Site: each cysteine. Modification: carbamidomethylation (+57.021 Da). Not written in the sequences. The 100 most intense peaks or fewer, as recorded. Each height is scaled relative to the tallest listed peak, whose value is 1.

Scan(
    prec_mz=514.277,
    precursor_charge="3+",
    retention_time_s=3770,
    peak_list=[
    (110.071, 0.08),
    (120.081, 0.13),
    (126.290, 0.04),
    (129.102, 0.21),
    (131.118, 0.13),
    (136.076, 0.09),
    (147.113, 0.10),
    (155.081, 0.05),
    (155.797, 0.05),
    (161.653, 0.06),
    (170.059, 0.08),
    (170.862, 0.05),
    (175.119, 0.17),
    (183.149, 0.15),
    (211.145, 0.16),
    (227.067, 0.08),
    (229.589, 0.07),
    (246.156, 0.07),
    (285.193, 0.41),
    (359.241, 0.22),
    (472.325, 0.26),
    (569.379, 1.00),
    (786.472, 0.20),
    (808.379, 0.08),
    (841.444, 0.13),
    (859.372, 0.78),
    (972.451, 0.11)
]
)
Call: KIDEEEDIPLIAR - 99%
Modifications: none | Formula: C67H113N17O24 | Theoretical neutral mass: 1539.8144 Da | Matched intensity: 67% | Bonds covered: 6 of 12 | Source protein: EF-hand domain-containing protein (TGME49_230350, A0A125YWX8) | Observed mass: 1539.809 Da
Interpreted peaks: 569.379 (y(5)), 859.372 (b(7)), 285.193 (y(5)^2+), 472.325 (y(4)), 359.241 (y(3)), 175.119 (y(1)), 211.145 (int IP), 183.149 (int IP-CO), 972.451 (b(8)), 246.156 (y(2))

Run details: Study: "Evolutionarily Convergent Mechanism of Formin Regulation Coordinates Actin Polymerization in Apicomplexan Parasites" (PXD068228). Sample organism: Toxoplasma gondii ME49. Sample conditions: strain: ME49; extract: in-gel tryptic digest. Proteolysis was carried out with trypsin. Acquired on Orbitrap Eclipse.